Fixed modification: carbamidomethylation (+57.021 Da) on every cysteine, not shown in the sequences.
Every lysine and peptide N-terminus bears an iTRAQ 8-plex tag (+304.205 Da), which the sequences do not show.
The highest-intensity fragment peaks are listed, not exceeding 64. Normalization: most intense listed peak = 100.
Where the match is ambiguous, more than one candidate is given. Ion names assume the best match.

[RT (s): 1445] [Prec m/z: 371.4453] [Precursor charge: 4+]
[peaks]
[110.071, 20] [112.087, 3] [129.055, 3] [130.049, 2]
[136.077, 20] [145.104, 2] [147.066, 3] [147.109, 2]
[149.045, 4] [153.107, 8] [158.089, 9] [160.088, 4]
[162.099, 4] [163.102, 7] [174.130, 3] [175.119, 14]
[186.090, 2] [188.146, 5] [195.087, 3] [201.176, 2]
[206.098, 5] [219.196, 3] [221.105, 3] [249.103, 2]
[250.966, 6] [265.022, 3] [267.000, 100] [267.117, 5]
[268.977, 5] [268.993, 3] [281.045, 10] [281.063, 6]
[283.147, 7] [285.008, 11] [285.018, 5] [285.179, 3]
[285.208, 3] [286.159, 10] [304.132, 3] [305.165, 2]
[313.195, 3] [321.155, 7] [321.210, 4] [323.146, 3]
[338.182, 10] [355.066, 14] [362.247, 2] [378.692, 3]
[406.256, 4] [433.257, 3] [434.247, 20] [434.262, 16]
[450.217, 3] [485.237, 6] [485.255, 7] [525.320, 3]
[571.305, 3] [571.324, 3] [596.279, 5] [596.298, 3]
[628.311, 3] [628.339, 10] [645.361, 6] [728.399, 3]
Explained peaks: 175.119 is y_1+ +R, 338.182 is y_2+ +Y, 485.255 is y_3+ +F, 434.262 is b_1+ +E, 571.305 is b_2+ +H, 286.159 is b_2++, 628.339 is b_3+ +G, 321.155 is y_2-NH3+, 596.279 is y_4-H2O+, 406.256 is a_1+, 323.146 is int(HGQ), 110.071 is imm. H, 112.087 is imm. R-NH3, 136.077 is imm. Y
Best match: EHGQIEFYR, very high, 99%
Mods: only the fixed ones; Share of listed intensity explained: 29%; Backbone bonds with an ion: 6 of 8; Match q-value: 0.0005; Source protein: Vacuolar protein-sorting-associated protein 36 (VPS36, A0ABI7Y0K7); Organism: Felis catus; Neutral mass: 1481.752 Da; Order not shown by the fragments: Q4-E6

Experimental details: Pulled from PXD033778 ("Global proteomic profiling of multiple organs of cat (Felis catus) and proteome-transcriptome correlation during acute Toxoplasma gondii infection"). The sample was taken from Felis catus. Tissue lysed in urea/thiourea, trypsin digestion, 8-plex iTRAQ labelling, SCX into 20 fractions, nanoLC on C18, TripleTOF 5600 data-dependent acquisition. Experimental condition: time: 7 days post-infection. The digesting enzyme was trypsin. Spectrometer: TripleTOF 5600.